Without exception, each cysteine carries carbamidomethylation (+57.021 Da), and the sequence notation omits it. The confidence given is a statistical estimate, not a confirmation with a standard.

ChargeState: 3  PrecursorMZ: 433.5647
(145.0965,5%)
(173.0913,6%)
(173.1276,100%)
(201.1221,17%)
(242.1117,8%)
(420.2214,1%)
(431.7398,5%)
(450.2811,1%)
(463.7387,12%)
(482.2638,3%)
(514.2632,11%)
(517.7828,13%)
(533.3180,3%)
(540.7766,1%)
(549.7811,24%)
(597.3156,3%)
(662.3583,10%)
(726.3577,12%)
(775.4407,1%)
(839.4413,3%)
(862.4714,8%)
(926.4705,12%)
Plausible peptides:
1) TVATSLEM(ox)FRK [very high]
Mods: oxidation on M8 | Precursor mass error: +1.7 ppm | Share of listed intensity explained: 97% | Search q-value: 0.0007 | Observed mass: 1297.672 Da | Stretches of unproven order: T1-V2, F9-K11
Labelled peaks:
y3 450.2811
y4 597.3156
y5 726.3577
y6 839.4413
y6 2+ 420.2214
y7 926.4705
y7 2+ 463.7387
y8 2+ 514.2632
y9 2+ 549.7811
b2 201.1221
y4-CH4SO 533.3180
y5-CH4SO 662.3583
y6-CH4SO 775.4407
y7-CH4SO 862.4714
y7-CH4SO 2+ 431.7398
y8-CH4SO 2+ 482.2638
y9-CH4SO 2+ 517.7828
y9-H2O 2+ 540.7766
a2 173.1276
int AT-CO 145.0965
int AT 173.0913

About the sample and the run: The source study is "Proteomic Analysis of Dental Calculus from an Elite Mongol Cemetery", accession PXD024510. Sample details: organism: Homo sapiens; material: dental calculus (archaeological); extract: SP3 protein extraction, trypsin digest. Digest: trypsin. The instrument in this experiment was Q Exactive.